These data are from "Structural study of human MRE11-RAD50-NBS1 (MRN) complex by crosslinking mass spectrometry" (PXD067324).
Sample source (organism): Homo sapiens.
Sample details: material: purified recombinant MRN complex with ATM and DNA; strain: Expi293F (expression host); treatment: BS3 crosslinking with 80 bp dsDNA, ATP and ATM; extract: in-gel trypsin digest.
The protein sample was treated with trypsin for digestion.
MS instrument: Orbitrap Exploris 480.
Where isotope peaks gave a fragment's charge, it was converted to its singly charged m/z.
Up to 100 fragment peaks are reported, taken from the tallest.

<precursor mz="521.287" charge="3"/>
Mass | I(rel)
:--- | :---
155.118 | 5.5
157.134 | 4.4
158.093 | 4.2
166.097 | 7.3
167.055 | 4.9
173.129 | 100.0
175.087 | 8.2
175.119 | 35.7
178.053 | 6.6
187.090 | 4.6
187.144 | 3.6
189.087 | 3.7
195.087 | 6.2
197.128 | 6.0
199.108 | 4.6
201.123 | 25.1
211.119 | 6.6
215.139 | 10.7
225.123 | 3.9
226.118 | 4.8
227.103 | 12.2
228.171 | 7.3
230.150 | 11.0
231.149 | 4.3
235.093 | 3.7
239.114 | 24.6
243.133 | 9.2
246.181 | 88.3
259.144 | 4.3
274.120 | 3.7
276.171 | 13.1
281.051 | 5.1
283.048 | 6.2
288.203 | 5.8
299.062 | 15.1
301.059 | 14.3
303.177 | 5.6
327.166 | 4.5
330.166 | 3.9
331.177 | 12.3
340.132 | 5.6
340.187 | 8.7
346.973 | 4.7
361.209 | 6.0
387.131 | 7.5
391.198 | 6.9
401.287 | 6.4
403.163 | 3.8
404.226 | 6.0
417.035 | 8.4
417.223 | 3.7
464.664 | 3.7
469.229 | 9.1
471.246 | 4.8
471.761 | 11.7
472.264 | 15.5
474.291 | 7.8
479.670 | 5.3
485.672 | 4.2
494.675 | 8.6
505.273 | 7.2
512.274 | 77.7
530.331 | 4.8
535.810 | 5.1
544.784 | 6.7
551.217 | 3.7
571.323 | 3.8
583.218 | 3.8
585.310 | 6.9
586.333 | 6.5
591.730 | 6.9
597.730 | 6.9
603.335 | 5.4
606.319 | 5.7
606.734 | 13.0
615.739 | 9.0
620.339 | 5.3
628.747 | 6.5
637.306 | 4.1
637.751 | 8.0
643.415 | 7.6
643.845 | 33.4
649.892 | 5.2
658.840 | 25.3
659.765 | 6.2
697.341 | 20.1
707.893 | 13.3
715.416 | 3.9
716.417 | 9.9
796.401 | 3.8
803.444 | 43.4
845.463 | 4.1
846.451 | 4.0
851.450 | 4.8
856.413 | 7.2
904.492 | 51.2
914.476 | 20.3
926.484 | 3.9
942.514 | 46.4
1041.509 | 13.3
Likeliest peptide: FKDTKPELEIDVK - 99%
Modifications: none | Chemical formula: C71H116N16O23 | Calculated monoisotopic mass: 1560.8399 Da | Backbone bonds with an ion: 11 of 12 | Source protein: Nibrin (NBN, O60934) | Position in protein: 567-579 | Precursor neutral mass: 1560.839 Da | Order taken from the database: V12-K13
Peaks accounted for: {"y2": 246.181, "y8": 942.514, "y11++": 643.845, "b11++": 658.840, "int(PELEID)": 697.341, "y12+++": 472.264, "y12++": 707.893, "b2": 276.171, "y8++": 471.761, "y6": 716.417, "int(PELE)": 469.229, "int(PEL)": 340.187, "y4": 474.291, "y2-H2O": 228.171, "b3": 391.198, "b9++": 544.784, "y10++": 586.333, "y3": 361.209, "y5": 603.335, "b5": 620.339, "y9++": 535.810, "int(LEID)": 471.246, "b2-NH3": 259.144, "y7": 845.463}